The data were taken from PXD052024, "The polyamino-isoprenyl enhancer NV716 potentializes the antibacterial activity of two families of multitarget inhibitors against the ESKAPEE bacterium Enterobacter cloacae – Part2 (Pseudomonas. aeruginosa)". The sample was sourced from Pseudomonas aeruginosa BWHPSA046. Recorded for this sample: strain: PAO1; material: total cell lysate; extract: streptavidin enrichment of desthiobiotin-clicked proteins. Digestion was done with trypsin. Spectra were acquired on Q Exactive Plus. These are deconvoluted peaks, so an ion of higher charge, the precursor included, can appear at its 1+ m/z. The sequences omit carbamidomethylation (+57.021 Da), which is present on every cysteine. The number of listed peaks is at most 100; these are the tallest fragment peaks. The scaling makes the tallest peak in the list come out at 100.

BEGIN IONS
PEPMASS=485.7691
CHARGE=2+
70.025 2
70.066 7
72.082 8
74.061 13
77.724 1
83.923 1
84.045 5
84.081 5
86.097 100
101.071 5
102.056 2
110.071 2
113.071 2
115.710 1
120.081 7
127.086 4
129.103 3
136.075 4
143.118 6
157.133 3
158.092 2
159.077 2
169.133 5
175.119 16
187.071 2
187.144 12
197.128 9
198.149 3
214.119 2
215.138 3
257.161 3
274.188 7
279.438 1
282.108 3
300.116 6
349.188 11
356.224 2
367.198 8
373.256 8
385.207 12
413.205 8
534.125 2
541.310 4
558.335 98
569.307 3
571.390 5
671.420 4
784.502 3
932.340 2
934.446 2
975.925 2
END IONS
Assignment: [-17.0265]-QSTIANVVR, probability 99%
Modifications: cyclisation to pyroglutamate on the N-terminus; Chemical formula: C41H71N13O14; Calculated mass: 969.5243 Da; Mass error: -0.7 ppm; Taxon: Pseudomonas aeruginosa; Measured neutral mass: 969.524 Da; Order taken from the database: Q1-T3, A5-N6
Matched peaks:
86.097 → imm. L/I
558.335 → y5
175.119 → y1
74.061 → imm. T
385.207 → a4
187.144 → internal TI-CO
197.128 → internal TI-H2O
373.256 → y3
413.205 → b4
72.082 → imm. V
274.188 → y2
300.116 → b3
101.071 → imm. Q
84.045 → a1
671.420 → y6
541.310 → y5-NH3
257.161 → y2-NH3
215.138 → internal TI
282.108 → b3-H2O
214.119 → internal NV
158.092 → y1-NH3